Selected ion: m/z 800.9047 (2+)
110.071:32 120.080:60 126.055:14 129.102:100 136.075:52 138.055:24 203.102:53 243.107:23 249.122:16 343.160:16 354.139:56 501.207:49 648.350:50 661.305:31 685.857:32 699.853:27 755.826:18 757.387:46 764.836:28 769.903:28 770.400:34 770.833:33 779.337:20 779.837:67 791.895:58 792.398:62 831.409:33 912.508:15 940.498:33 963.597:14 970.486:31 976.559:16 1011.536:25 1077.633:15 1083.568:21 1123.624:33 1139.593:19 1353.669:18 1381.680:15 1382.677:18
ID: (pyro)-QGGQFLRAVAQRCPS
Estimated confidence: 0.99
PTMs: cyclisation to pyroglutamate on the N-terminus
Precursor mass error: +0.5 ppm
Backbone bonds with an ion: 8 of 14
Source protein: Palmitoyl-protein thioesterase 1 (PPT1, P50897)
Position in protein: 116-130
Protein's organism: Homo sapiens
Order not shown by the fragments: Q1-Q4, L6-R7, A8-V9, P14-S15
What each peak is: 120.080 imm F, 203.102 y2, 243.107 int GGQ, 354.139 b4, 501.207 b5, 648.350 b12++, 661.305 y6, 699.853 b13++, 791.895 p-H2O++, 792.398 p-H2O++ 13C, 831.409 y8, 912.508 a9, 940.498 b9, 970.486 y9-NH3, 1011.536 b10, 1083.568 y10-NH3, 1139.593 b11, 1381.680 b13-NH3, 1382.677 b13-NH3 13C

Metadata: The sample was sourced from Homo sapiens. Sample details: material: tumor tissue; clinical group: clear cell renal cell carcinoma; extract: HLA class II peptides (Tü39 and L243 immunoprecipitation). Prep note: protease digestion skipped. MS/MS on LTQ Orbitrap, fragmentation by HCD.